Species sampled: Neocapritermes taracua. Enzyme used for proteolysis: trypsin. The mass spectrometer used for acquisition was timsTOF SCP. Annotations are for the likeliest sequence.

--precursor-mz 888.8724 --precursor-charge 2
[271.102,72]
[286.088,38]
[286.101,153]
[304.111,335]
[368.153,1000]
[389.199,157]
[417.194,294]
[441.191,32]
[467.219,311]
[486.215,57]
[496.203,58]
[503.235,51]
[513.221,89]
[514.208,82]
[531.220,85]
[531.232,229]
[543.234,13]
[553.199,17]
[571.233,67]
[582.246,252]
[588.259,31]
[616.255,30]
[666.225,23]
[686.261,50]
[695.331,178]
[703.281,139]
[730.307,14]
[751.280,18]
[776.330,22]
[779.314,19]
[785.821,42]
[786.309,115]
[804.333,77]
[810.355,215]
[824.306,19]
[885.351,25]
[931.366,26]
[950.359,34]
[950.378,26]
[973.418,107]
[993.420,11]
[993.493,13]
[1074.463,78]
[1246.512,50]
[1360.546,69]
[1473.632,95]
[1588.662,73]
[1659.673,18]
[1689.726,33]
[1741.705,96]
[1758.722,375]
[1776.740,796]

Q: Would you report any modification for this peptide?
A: No reportable modification.

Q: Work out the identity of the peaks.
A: 271.102 y2; 368.153 y3; 467.219 y4; 582.246 y5; 695.331 y6; 810.355 y7; 973.418 y8; 1074.463 y9; 1246.512 y11; 1360.546 y12; 1473.632 y13; 1588.662 y14; 1689.726 y15; 304.111 b3; 417.194 b4; 531.232 b5; 588.259 b6; 703.281 b7; 804.333 b8; 785.821 y14-H2O++; 286.101 b3-H2O; 513.221 b5-H2O; 514.208 b5-NH3; 571.233 b6-NH3; 686.261 b7-NH3; 786.309 b8-H2O; 950.359 b9-NH3; 389.199 a4; 776.330 a8; 1776.740 parent

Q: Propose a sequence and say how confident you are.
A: STDLNGDTYDLDVPDH, 99%